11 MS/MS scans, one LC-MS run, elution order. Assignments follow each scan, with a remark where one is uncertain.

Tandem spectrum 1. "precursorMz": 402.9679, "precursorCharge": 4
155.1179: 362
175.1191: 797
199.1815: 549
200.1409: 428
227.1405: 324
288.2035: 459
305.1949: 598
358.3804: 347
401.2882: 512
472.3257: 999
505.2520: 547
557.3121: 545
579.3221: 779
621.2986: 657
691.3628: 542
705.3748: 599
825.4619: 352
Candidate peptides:
* KIHEEFSEHALLR - 0.98
Mass error: +0.3 ppm
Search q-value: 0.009
Peak identities:
m/z 175.1191: y1+
m/z 288.2035: y2+
m/z 305.1949: y5++
m/z 401.2882: y3+
m/z 472.3257: y4+
m/z 825.4619: y7+

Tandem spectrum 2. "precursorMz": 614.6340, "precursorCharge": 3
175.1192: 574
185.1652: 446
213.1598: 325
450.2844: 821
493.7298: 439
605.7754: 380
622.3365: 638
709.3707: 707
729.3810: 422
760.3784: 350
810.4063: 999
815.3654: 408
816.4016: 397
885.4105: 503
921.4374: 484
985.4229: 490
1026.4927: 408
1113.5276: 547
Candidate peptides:
* KSLGDDISSETSGDFRK - 0.90
Mass error: -0.1 ppm
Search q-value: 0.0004
Peak identities:
m/z 450.2844: y3+
m/z 622.3365: y5+
m/z 709.3707: y6+
m/z 729.3810: b7+
m/z 810.4063: y7+
m/z 816.4016: b8+
m/z 921.4374: y8-H2O+
m/z 1026.4927: y9+
m/z 1113.5276: y10+

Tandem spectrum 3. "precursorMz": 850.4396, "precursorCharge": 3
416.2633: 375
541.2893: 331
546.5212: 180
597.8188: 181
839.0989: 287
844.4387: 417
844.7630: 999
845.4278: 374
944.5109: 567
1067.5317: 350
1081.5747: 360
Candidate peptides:
* QLESEREVLQQQHSVQVDQLR - 0.60
Peak identities:
m/z 416.2633: y3+
m/z 541.2893: y9++
m/z 597.8188: b10-H2O++
m/z 844.4387: p-H2O+++
m/z 844.7630: p-NH3+++
m/z 944.5109: y8+
m/z 1067.5317: b18++
m/z 1081.5747: y9+

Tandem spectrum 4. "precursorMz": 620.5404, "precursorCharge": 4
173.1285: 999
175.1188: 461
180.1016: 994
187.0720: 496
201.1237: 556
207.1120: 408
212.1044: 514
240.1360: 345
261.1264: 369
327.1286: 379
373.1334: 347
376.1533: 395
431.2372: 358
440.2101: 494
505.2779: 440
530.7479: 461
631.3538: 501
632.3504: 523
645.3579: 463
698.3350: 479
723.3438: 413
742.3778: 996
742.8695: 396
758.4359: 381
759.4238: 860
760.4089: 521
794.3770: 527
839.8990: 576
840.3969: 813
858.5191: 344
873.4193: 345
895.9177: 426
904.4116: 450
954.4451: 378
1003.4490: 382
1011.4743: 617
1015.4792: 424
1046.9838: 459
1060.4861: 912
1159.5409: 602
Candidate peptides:
* VTGEADVEFATHEEAVAAM(+15.99)SKDR - 0.90
Mass error: -0.3 ppm
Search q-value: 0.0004
Peak identities:
m/z 173.1285: a2+
m/z 175.1188: y1+
m/z 201.1237: b2+
m/z 240.1360: b3-H2O+
m/z 373.1334: internal GEAD
m/z 440.2101: b5-H2O+
m/z 505.2779: y4+
m/z 698.3350: y19+++
m/z 723.3438: y6+
m/z 794.3770: y7+
m/z 839.8990: y15++
m/z 840.3969: y15++ iso1
m/z 895.9177: y16-NH3++
m/z 904.4116: y16++
m/z 1011.4743: y18++
m/z 1046.9838: y19++

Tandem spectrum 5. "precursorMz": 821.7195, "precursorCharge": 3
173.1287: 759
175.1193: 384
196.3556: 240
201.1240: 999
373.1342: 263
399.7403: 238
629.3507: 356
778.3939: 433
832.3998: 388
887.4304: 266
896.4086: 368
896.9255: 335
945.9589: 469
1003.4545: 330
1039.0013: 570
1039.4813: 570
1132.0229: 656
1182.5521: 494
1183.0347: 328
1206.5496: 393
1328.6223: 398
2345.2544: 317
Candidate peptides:
* VTGEADVEFATHEEAVAAMSKDR - 0.90
Mass error: -0.7 ppm
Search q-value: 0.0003
Peak identities:
m/z 173.1287: a2+
m/z 175.1193: y1+
m/z 201.1240: b2+
m/z 373.1342: internal GEAD
m/z 778.3939: y7+
m/z 887.4304: y16-H2O++
m/z 896.4086: y16++
m/z 945.9589: y17++
m/z 1003.4545: y18++
m/z 1039.0013: y19++
m/z 1132.0229: y21++
m/z 1182.5521: y22++

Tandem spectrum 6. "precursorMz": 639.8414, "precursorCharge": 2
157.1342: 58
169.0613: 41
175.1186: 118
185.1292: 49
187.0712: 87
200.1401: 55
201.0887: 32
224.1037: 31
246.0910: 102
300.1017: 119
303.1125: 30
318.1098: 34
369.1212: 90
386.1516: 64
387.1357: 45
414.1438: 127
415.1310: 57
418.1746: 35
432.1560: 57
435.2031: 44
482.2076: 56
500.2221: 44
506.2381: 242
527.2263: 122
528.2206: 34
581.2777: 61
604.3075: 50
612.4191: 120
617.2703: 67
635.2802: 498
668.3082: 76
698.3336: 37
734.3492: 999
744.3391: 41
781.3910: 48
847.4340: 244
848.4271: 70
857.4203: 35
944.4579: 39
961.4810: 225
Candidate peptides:
* ALAEILGPYGM(+15.99)K - 0.90
Mass error: -0.6 ppm
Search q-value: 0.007
Peak identities:
m/z 157.1342: a2+
m/z 185.1292: b2+
m/z 604.3075: y6-CH4SO+
m/z 668.3082: y6+
m/z 781.3910: y7+
Probable co-eluting peptide: EGMNIVEAMER (2+, m/z 639.79): y1+ 175.1186, b2+ 187.0712, b3+ 318.1098, b4+ 432.1560, y3+ 435.2031, y4+ 506.2381, y5+ 635.2802, y6+ 734.3492, y7+ 847.4340, y8+ 961.4810

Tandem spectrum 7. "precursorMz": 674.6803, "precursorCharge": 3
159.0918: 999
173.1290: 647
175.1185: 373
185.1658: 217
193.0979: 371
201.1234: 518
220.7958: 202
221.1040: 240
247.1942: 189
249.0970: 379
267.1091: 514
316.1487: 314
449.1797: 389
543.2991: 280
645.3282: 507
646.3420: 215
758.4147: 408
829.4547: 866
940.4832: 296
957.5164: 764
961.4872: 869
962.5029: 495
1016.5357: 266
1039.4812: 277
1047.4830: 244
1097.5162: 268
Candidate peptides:
* EHAELEDLKQALLQNDR - 0.90
Mass error: +0.6 ppm
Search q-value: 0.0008
Peak identities:
m/z 175.1185: y1+
m/z 249.0970: b2-H2O+
m/z 267.1091: b2+
m/z 449.1797: b4-H2O+
m/z 543.2991: y9++
m/z 645.3282: y5+
m/z 758.4147: y6+
m/z 829.4547: y7+
m/z 940.4832: y8-NH3+
m/z 957.5164: y8+

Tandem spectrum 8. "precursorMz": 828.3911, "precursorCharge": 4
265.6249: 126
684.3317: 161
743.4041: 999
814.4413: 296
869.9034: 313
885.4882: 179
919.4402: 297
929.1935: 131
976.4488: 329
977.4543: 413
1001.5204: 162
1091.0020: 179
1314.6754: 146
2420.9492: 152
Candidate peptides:
* NHEEEMLALRGQTGGDVNVEMDAAPGVDLSR - 0.90
Mass error: -0.0 ppm
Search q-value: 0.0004
Peak identities:
m/z 684.3317: b19+++
m/z 743.4041: y7+
m/z 814.4413: y8+
m/z 869.9034: b16++
m/z 885.4882: y9+
m/z 919.4402: b17++
m/z 976.4488: b18++
m/z 977.4543: y28+++

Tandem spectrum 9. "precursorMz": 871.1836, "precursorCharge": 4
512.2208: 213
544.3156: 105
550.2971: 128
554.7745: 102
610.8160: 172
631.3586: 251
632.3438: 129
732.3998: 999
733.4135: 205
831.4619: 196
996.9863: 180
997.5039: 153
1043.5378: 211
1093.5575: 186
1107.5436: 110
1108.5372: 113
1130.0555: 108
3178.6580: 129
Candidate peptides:
* VHLAEKGDGAELIWDKDDPPAMDFVTSAANLR - 0.90
Mass error: +2.0 ppm
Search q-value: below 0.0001
Peak identities:
m/z 544.3156: y5+
m/z 550.2971: b5+
m/z 610.8160: b12++
m/z 631.3586: y6+
m/z 732.3998: y7+
m/z 831.4619: y8+
m/z 996.9863: b18++
m/z 1093.5575: y10+
m/z 1107.5436: b11+
m/z 1108.5372: b11+ iso1

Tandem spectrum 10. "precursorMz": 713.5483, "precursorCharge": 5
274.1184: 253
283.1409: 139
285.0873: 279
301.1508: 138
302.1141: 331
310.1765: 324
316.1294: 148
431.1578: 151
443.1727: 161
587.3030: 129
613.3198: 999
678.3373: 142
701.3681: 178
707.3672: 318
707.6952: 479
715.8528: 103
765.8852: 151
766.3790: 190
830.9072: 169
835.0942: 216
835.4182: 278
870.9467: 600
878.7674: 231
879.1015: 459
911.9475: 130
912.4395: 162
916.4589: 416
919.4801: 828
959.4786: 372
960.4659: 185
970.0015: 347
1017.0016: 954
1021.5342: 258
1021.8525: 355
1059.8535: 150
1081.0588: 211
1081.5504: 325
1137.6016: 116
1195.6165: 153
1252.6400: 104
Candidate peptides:
* TVWDWELMNDIKPIWQRPSKEVEEDEYK - 0.90
Mass error: -0.8 ppm
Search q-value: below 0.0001
Peak identities:
m/z 310.1765: y2+
m/z 431.1578: internal DWE
m/z 678.3373: y16+++
m/z 766.3790: b12++
m/z 835.0942: y20+++
m/z 878.7674: y21+++
m/z 879.1015: y21+++ iso1
m/z 911.9475: y14++
m/z 912.4395: b7-H2O+
m/z 916.4589: y22+++
m/z 959.4786: y23+++
m/z 1017.0016: y16++
m/z 1059.8535: y25+++
m/z 1081.0588: y17++
m/z 1137.6016: y18++

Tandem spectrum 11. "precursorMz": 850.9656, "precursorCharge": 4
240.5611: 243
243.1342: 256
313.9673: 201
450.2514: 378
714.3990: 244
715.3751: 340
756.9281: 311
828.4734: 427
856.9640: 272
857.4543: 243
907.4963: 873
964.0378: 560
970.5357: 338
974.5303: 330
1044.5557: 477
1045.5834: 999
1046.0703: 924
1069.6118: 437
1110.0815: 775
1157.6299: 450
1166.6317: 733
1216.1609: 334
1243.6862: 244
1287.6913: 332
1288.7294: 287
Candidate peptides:
* VGAGAPVYLAAVLEYLTAEILELAGNAARDNKK - 0.90
Mass error: -2.0 ppm
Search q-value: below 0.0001
Peak identities:
m/z 243.1342: internal LE
m/z 714.3990: y6-NH3+
m/z 715.3751: b8+
m/z 756.9281: y14++
m/z 828.4734: b9+
m/z 856.9640: y16++
m/z 907.4963: y17++
m/z 964.0378: y18++
m/z 970.5357: b11+
m/z 1044.5557: y10+
m/z 1045.5834: y19++
m/z 1069.6118: b12+
m/z 1110.0815: y20++
m/z 1157.6299: y11+
m/z 1166.6317: y21++
m/z 1216.1609: y22++

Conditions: The sample comes from Mus musculus. Digested with trypsin. Fragment spectra were generated by HCD and measured on Orbitrap Exploris 480.